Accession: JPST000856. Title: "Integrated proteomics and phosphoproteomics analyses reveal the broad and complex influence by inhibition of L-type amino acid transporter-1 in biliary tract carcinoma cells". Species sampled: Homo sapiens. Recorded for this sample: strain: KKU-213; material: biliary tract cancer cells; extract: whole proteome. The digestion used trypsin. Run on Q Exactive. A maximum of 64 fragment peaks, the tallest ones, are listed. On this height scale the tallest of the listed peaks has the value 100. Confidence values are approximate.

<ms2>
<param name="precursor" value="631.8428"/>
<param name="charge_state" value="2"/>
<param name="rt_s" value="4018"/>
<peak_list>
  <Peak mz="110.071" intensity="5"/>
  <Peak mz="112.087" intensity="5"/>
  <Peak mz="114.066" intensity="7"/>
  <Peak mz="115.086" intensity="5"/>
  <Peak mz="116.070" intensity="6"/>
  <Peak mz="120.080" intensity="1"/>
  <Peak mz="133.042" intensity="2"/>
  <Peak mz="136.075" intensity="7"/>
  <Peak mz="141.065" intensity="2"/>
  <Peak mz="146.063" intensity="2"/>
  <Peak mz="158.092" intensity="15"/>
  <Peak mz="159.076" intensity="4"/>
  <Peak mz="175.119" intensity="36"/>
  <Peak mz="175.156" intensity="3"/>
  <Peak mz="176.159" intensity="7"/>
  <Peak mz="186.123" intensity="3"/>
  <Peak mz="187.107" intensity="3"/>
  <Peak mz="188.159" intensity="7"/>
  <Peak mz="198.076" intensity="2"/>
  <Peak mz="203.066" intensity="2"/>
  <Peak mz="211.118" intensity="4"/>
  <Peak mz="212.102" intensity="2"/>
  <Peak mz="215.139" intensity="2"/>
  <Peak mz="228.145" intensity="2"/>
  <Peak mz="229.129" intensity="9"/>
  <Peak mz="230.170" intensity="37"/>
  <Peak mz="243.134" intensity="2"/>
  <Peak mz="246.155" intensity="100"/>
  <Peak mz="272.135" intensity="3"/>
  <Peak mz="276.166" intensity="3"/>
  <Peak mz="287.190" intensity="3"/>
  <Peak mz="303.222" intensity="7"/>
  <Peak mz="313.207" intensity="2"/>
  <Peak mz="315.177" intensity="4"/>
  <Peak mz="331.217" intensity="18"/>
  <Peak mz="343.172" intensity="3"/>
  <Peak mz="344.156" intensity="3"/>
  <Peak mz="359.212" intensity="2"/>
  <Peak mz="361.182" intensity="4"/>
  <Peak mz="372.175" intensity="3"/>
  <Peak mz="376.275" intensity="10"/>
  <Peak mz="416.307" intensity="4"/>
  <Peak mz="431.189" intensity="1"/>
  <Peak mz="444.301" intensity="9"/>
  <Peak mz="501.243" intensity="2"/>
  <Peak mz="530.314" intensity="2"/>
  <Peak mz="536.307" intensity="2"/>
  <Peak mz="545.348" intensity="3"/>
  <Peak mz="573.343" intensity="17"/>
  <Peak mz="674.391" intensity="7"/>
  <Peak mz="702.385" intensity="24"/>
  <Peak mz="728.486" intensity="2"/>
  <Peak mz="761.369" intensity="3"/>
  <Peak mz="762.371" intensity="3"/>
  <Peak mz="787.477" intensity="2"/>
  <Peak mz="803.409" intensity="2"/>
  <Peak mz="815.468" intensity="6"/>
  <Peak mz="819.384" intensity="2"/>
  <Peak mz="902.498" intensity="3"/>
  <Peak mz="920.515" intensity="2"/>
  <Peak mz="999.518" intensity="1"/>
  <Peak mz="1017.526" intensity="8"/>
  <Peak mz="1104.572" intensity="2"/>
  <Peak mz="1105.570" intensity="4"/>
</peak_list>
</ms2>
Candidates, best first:
* (+229.16)-TIEELSN(+0.98)AR (confidence 99%)
Modifications: a TMT 6/10/11-plex tag on the N-terminus and deamidation on N7
Molecular formula: C50[13C]4H92N13[15N]O20
Calculated monoisotopic mass: 1261.6717 Da
Precursor error: -0.5 ppm
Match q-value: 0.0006
Source protein: Thyroid receptor-interacting protein 11 (TRIP11, Q15643)
Taxon: Homo sapiens
Precursor neutral mass: 1261.671 Da
Identified fragments: 246.155 [y2]; 230.170 [intact tag]; 175.119 [y1]; 702.385 [b4]; 331.217 [b1]; 573.343 [b3]; 158.092 [y1-NH3]; 229.129 [y2-NH3]; 444.301 [b2]; 1017.526 [b7]; 303.222 [a1]; 674.391 [a4]; 815.468 [b5]; 112.087 [immonium R-NH3]; 361.182 [y3]; 416.307 [a2]; 545.348 [a3]; 902.498 [b6]; 344.156 [y3-NH3]; 343.172 [y3-H2O]; 372.175 [int(IEE)]; 243.134 [int(IE)]; 787.477 [a5]; 215.139 [int(IE-CO)]; 819.384 [y7]; 203.066 [int(SN(+0.98))]; 228.145 [y2-H2O]; 999.518 [b7-H2O]; 431.189 [y4-NH3]